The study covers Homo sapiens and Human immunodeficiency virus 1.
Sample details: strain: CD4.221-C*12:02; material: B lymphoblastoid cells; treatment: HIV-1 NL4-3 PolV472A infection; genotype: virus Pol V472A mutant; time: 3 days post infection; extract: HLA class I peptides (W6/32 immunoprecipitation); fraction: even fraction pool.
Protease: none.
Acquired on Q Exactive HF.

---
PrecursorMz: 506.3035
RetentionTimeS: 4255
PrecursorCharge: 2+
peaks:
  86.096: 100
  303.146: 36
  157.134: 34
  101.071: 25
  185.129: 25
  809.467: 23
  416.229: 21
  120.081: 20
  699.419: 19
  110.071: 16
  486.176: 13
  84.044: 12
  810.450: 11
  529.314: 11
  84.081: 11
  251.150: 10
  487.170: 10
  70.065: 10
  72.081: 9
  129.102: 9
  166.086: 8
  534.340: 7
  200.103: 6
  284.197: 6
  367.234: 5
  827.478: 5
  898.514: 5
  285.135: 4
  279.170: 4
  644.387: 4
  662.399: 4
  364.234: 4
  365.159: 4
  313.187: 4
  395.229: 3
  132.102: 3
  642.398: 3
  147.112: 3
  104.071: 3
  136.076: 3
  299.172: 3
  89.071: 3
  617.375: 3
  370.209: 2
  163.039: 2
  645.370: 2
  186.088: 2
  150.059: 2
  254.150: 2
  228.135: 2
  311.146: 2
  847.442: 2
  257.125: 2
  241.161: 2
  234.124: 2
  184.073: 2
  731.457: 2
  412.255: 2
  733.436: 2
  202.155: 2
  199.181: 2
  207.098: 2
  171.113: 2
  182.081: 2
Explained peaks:
166.086: y1
303.146: y2
416.229: y3
529.314: y4
642.398: y5
699.419: y6
827.478: y7
898.514: y8
185.129: b2
313.187: b3
370.209: b4
285.135: y2-H2O
810.450: y7-NH3
157.134: a2
171.113: int GL
186.088: int QG
200.103: int AQ
251.150: int LH
257.125: int AQG
284.197: int GLI
299.172: int QGL
364.234: int ILH
412.255: int QGLI
84.044: Q-NH3 immonium
86.096: L/I immonium
101.071: Q immonium
110.071: H immonium
120.081: F immonium
Matches:
#1 LAQGLILHF [uncertain, 50%]
#2 LAQGLLLHF [uncertain, 50%]
These differ only by I and L, which have the same mass.
Precursor neutral mass: 1010.592 Da